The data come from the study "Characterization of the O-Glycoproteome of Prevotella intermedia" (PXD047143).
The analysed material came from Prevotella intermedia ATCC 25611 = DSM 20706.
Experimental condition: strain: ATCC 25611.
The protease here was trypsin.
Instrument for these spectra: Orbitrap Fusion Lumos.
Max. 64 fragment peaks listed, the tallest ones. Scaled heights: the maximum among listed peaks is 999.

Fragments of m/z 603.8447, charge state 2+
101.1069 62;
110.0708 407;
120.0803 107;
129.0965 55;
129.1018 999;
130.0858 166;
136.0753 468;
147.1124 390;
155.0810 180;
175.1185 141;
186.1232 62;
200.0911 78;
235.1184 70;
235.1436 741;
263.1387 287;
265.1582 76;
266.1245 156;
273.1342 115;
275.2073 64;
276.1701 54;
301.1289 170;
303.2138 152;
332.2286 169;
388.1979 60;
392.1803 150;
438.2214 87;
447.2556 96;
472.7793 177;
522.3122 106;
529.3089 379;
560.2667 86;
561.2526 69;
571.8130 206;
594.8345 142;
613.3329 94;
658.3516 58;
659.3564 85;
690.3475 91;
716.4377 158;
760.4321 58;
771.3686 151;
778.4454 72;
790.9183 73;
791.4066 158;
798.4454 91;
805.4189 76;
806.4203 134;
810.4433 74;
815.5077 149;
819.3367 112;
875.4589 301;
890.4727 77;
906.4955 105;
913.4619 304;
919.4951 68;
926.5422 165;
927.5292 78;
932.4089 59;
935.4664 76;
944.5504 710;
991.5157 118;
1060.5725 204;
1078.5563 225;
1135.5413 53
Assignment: YVEVLRN(deam)GKK
Estimated confidence: 99%
Bond coverage: 8 of 9
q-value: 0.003
Neutral mass: 1205.675 Da
Fragment annotation:
129.1018	y1-H2O
235.1436	a2
944.5504	y8
136.0753	imm Y
147.1124	y1
875.4589	b7
263.1387	b2
1060.5725	b9
472.7793	y8²⁺
332.2286	y3
130.0858	y1-NH3
926.5422	y8-H2O
716.4377	y6
392.1803	b3
815.5077	y7
594.8345	precursor-H2O²⁺
522.3122	y9²⁺
447.2556	y4
927.5292	y8-NH3
275.2073	y2
101.1069	imm K
186.1232	GK internal
760.4321	b6